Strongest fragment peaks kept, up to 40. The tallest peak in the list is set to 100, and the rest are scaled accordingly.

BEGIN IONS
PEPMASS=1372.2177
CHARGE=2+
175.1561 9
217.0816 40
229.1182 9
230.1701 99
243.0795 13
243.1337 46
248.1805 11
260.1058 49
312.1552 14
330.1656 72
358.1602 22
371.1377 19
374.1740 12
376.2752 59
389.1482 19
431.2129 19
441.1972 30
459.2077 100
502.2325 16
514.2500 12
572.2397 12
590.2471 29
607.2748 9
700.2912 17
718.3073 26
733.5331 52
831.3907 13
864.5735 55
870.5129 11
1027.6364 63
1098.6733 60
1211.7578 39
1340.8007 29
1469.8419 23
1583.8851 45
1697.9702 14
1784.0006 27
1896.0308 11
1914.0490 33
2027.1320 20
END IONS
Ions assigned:
b2 217.0816
int DL 229.1182
cleaved tag 230.1701
int LE 243.1337
int MQ 260.1058
b3-H2O 312.1552
b3 330.1656
int DLE 358.1602
int EMQ-H2O 371.1377
int LEM 374.1740
y1 376.2752
int EMQ 389.1482
a4 431.2129
b4-H2O 441.1972
b4 459.2077
int LEMQ 502.2325
b5-H2O 572.2397
b5 590.2471
b6-H2O 700.2912
b6 718.3073
y2 733.5331
b7 831.3907
y3 864.5735
y4 1027.6364
y5 1098.6733
y6 1211.7578
y7 1340.8007
y8 1469.8419
y9 1583.8851
y11 1784.0006
y12-NH3 1896.0308
Best match: TDLEMQIESLNEELAYMK(+229.16)K(+229.16), 99%
Precursor error: -0.6 ppm
Matched intensity: 90%
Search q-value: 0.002

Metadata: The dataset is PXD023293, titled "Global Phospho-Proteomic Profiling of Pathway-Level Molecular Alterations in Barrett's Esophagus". The sample material stems from Homo sapiens. Conditions of this sample: material: esophageal biopsy; multiplexed: Barrett's esophagus, paired adjacent normal and non-Barrett's control biopsies. Digestion was done with trypsin. Analysis was carried out on Q Exactive HF-X. Where isotope peaks gave a fragment's charge, it was converted to its singly charged m/z.